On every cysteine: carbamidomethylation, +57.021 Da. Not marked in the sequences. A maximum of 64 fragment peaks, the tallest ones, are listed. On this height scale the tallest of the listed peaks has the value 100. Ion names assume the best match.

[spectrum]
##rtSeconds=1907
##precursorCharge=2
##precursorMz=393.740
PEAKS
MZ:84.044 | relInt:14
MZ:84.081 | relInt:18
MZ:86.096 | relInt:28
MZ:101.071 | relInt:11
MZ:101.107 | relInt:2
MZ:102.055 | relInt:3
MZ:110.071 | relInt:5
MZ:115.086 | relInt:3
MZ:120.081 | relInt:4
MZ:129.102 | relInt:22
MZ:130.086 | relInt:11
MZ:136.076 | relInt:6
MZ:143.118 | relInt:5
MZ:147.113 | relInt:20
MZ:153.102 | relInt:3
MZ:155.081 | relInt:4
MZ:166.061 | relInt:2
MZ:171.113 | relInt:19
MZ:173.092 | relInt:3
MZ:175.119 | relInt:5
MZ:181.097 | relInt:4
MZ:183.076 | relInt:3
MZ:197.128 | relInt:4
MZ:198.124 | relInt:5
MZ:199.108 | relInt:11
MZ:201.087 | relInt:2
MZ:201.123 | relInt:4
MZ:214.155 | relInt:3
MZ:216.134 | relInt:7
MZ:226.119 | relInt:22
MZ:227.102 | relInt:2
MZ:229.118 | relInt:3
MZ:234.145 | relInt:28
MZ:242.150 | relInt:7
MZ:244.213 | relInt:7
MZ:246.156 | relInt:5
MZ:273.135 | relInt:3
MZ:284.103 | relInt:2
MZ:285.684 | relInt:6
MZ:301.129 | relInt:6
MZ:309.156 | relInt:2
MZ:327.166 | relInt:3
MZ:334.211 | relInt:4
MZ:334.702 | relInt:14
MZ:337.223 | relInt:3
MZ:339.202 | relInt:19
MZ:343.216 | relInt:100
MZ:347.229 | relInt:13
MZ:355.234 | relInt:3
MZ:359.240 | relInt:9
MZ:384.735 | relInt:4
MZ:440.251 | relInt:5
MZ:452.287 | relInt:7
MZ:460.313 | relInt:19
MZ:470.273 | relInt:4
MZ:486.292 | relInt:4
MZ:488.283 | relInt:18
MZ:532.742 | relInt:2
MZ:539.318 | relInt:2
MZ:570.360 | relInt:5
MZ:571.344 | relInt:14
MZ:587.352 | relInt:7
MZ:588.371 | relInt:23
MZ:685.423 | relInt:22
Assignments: y1 +K 147.113; y2 +S 234.145; y3 +I 347.229; y4 +I 460.313; y5 +Q 588.371; y6 +P 685.423; y6++ 343.216; b2 +TP 199.108; b3 +Q 327.166; b4 +I 440.251; y1-H2O 129.102; y1-NH3 130.086; y2-H2O 216.134; y5-H2O 570.360; y5-NH3 571.344; y5-H2O++ 285.684; y6-H2O++ 334.211; y6-NH3++ 334.702; b2-H2O 181.097; b3-H2O 309.156; a2 171.113; parent-H2O++ 384.735; int PQ-CO 198.124; int IS 201.123; int QI-CO 214.155; int PQ 226.119; int QI 242.150; int PQI 339.202; int QII 355.234; int PQII 452.287; int PQIIS 539.318; imm. Q-NH3 84.044; imm. K-NH3 84.081; imm. L/I 86.096; imm. Q 101.071; imm. K 101.107
Best match: TPQIISK
P(correct): 0.99
Runners-up: none close
Modified residues: none; Calculated monoisotopic mass: 785.4647 Da; Explained intensity: 80%; Bond coverage: 6 of 6; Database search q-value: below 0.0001; Protein: Pyruvate, phosphate dikinase (PPDK, P37213); Protein's organism: Entamoeba histolytica; Neutral mass: 785.465 Da; Order not shown by the fragments: none

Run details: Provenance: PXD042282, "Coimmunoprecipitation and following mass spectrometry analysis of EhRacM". The sample was taken from Entamoeba histolytica HM-1:IMSS. Recorded for this sample: strain: HM-1:IMSS; material: trophozoites; genotype: empty vector (pEhEx-HA mock); treatment: DSP crosslinking; medium: BIS medium; extract: anti-HA co-immunoprecipitation eluate. Proteins were cut into peptides with trypsin. MS instrument: Orbitrap Fusion Lumos.